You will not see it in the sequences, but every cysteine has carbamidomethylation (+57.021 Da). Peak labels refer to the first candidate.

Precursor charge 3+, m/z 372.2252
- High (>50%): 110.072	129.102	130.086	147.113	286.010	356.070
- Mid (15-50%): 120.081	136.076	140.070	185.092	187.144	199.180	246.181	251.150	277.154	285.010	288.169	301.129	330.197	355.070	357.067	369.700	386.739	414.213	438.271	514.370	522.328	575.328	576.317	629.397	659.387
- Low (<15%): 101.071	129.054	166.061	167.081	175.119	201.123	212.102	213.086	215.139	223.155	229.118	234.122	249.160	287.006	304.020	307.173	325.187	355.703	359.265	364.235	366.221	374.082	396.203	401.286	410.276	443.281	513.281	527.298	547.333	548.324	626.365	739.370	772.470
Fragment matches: 147.11 y1; 246.18 y2; 359.27 y3; 522.33 y4; 659.39 y5; 330.20 y5^2; 772.47 y6; 386.74 y6^2; 443.28 y7^2; 129.10 y1-H2O; 130.09 y1-NH3; 212.10 b2-H2O; 213.09 b2-NH3; 325.19 b3-H2O; 438.27 b4-H2O; 575.33 b5-H2O; 576.32 b5-NH3; 288.17 b5-H2O^2; 739.37 b6-NH3; 369.70 b6-H2O^2; 101.07 a1; 366.22 prec-H2O^3; 187.14 int. TL-CO; 215.14 int. TL; 223.16 int. LH-CO; 249.16 int. YL-CO; 251.15 int. LH; 277.15 int. YL; 301.13 int. HY; 364.24 int. LLH; 414.21 int. LHY; 513.28 int. HYLV; 527.30 int. LLHY; 110.07 Imm-H; 136.08 Imm-Y
Candidate: QTLLHYLVK, 99%
Mods: none; Theoretical neutral mass: 1113.6546 Da; Bond coverage: 7 of 8; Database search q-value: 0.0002; Taxon: Mus musculus; Order not fixed by the main ion series: Q1-T2

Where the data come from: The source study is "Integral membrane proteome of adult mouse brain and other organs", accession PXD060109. The sample under study is from Mus musculus. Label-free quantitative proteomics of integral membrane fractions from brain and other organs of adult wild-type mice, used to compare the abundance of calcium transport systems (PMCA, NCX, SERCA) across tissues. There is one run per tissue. Sample conditions: genotype: wild type; material: spleen; extract: integral membrane fraction (carbonate-extracted); time: adult. The protein sample was treated with trypsin for digestion.